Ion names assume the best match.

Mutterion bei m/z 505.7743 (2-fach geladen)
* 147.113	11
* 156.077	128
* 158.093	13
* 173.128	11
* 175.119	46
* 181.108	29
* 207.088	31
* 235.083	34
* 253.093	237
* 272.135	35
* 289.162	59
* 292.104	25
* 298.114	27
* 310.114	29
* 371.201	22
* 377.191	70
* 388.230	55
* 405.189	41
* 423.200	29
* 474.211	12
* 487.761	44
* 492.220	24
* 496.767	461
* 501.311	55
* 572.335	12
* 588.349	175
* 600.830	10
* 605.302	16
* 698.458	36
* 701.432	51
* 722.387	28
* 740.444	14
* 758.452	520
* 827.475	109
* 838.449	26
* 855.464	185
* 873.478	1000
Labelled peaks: 158.093 -> y1-NH3; 175.119 -> y1; 235.083 -> b2-H2O; 253.093 -> b2; 272.135 -> y3-NH3; 289.162 -> y3; 292.104 -> b3-H2O; 310.114 -> b3; 371.201 -> y4-NH3; 388.230 -> y4; 405.189 -> b4-H2O; 423.200 -> b4; 492.220 -> b5-H2O; 496.767 -> precursor-H2O^2; 501.311 -> y5; 588.349 -> y6; 605.302 -> b6-H2O; 701.432 -> y7; 722.387 -> b7; 740.444 -> y8-H2O; 758.452 -> y8; 855.464 -> y9-H2O; 873.478 -> y9
Ranked matches:
  HN[+0.9840]GLSLVGGR - 99%
PTMs: deamidation on N2; Formula: C42H71N15O14; Calculated mass: 1009.5305 Da; Error: +3.5 ppm; Bond coverage: 8 of 9; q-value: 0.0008

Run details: Biological source: Arabidopsis thaliana. Protein digestion was performed with trypsin.